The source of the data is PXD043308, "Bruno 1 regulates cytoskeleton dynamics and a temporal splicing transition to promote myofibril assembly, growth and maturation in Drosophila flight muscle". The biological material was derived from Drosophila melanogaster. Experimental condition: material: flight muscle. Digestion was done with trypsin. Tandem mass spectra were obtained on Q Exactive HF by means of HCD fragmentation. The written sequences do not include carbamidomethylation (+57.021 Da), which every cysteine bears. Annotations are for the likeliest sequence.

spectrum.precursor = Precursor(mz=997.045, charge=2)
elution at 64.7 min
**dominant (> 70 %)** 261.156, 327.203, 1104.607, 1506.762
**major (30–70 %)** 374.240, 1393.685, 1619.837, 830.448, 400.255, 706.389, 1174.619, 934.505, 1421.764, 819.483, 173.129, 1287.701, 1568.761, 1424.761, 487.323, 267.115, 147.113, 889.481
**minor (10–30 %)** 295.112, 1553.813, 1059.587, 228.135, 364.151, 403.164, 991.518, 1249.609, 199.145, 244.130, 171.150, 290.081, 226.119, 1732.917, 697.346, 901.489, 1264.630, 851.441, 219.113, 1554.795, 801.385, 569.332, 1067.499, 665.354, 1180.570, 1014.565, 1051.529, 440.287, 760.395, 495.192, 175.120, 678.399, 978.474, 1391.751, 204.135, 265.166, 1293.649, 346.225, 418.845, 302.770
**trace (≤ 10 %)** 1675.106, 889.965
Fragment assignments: y1+ at 147.113, a2+ at 171.150, b2+ at 199.145, internal VQ at 228.135, y2-NH3+ at 244.130, y2+ at 261.156, internal CE at 290.081, b3+ at 327.203, y3+ at 374.240, internal ICE at 403.164, b4+ at 440.287, y4+ at 487.323, b5+ at 569.332, a6+ at 678.399, b12++ at 697.346, b6+ at 706.389, b7+ at 819.483, y7+ at 889.481, b8+ at 934.505, b9+ at 991.518, y9+ at 1059.587, b10+ at 1104.607, y10+ at 1174.619, b11+ at 1264.630, y11+ at 1287.701, b12+ at 1393.685, y12+ at 1424.761, b13+ at 1506.762, y13+ at 1553.813, b14+ at 1619.837, b15+ at 1732.917
Sequence: VVQIEHLDGICELIINK (confidence 99%)
PTMs: only the fixed ones; Elemental formula: C88H149N23O27S; Theoretical neutral mass: 1992.0714 Da; Matched intensity: 64%; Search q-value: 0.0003; Protein's organism: Drosophila melanogaster; Observed mass: 1992.075 Da; Residues whose order the peaks leave open: none